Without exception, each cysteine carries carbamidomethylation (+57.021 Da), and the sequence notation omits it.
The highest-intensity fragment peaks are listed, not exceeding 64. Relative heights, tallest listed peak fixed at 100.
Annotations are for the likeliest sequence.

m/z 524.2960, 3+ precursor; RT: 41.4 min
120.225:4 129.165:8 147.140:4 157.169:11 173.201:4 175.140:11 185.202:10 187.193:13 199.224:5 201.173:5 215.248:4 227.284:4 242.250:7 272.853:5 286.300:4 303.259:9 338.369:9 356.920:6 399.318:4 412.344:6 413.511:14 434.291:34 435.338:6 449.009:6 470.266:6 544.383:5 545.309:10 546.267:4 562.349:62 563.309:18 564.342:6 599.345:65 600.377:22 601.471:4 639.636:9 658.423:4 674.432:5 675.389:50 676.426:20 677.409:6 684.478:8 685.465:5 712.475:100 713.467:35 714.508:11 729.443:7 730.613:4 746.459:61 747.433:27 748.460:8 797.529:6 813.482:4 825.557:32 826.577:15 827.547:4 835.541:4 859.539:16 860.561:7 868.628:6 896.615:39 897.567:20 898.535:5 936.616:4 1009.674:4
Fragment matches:
470.266,b_4
Suggested sequence: RLEAEILALQMQR
Confidence: 60%

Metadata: Sample details: run type: standard. Frag. method: HCD. Sample: chemically synthesised peptides.